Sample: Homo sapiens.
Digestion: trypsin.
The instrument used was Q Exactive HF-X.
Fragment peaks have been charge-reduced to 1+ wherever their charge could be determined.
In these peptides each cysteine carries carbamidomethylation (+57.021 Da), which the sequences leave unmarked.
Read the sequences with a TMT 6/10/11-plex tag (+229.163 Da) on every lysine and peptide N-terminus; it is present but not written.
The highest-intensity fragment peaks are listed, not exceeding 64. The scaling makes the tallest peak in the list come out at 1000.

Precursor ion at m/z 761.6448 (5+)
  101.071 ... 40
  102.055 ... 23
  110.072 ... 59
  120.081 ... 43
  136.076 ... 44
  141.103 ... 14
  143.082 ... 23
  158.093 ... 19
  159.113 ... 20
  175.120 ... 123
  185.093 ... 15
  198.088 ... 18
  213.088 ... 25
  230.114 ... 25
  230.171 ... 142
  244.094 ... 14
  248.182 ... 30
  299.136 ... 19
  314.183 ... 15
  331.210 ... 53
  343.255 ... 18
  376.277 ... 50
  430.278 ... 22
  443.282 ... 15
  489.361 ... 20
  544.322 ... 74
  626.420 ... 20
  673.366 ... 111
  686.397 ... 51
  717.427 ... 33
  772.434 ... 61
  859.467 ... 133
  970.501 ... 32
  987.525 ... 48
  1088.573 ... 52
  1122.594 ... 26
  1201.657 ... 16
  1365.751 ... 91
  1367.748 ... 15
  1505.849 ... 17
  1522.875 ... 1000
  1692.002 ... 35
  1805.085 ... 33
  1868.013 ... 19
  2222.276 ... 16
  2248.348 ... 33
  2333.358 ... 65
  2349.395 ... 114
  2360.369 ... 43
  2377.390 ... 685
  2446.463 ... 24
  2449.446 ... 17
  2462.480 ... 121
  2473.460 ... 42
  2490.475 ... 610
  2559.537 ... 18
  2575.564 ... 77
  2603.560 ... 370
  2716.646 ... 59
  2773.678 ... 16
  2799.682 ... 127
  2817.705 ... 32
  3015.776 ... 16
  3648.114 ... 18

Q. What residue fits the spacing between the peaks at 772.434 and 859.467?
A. The separation is 87.033, consistent with serine (S) at residue mass 87.032.

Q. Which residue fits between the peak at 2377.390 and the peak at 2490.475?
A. Spacing 113.085 -> leucine or isoleucine (L/I), residue mass 113.084.

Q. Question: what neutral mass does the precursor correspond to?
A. Neutral mass: 3803.188 Da; formula: (m/z − 1.00728) × 5.

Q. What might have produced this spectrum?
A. LVEDTKHRPKENLELILTQSVENVGVR, probability 0.99

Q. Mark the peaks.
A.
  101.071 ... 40 [immonium Q]
  102.055 ... 23 [immonium E]
  110.072 ... 59 [immonium H]
  120.081 ... 43 [none]
  136.076 ... 44 [none]
  141.103 ... 14 [none]
  143.082 ... 23 [none]
  158.093 ... 19 [y1-NH3]
  159.113 ... 20 [none]
  175.120 ... 123 [y1]
  185.093 ... 15 [none]
  198.088 ... 18 [none]
  213.088 ... 25 [none]
  230.114 ... 25 [internal TQ]
  230.171 ... 142 [whole tag]
  244.094 ... 14 [internal EN]
  248.182 ... 30 [none]
  299.136 ... 19 [none]
  314.183 ... 15 [y3-NH3]
  331.210 ... 53 [y3]
  343.255 ... 18 [b1]
  376.277 ... 50 [none]
  430.278 ... 22 [y4]
  443.282 ... 15 [none]
  489.361 ... 20 [none]
  544.322 ... 74 [y5]
  626.420 ... 20 [none]
  673.366 ... 111 [y6]
  686.397 ... 51 [b4]
  717.427 ... 33 [none]
  772.434 ... 61 [y7]
  859.467 ... 133 [y8]
  970.501 ... 32 [y9-NH3]
  987.525 ... 48 [y9]
  1088.573 ... 52 [y10]
  1122.594 ... 26 [none]
  1201.657 ... 16 [y11]
  1365.751 ... 91 [none]
  1367.748 ... 15 [none]
  1505.849 ... 17 [none]
  1522.875 ... 1000 [none]
  1692.002 ... 35 [none]
  1805.085 ... 33 [none]
  1868.013 ... 19 [none]
  2222.276 ... 16 [none]
  2248.348 ... 33 [b13]
  2333.358 ... 65 [none]
  2349.395 ... 114 [a14]
  2360.369 ... 43 [b14-NH3]
  2377.390 ... 685 [b14]
  2446.463 ... 24 [none]
  2449.446 ... 17 [none]
  2462.480 ... 121 [a15]
  2473.460 ... 42 [b15-NH3]
  2490.475 ... 610 [b15]
  2559.537 ... 18 [none]
  2575.564 ... 77 [a16]
  2603.560 ... 370 [b16]
  2716.646 ... 59 [b17]
  2773.678 ... 16 [none]
  2799.682 ... 127 [b18-H2O]
  2817.705 ... 32 [b18]
  3015.776 ... 16 [b20-NH3]
  3648.114 ... 18 [none]

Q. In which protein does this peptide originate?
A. Large ribosomal subunit protein bL9m (MRPL9, Q9BYD2), residues 82 to 108.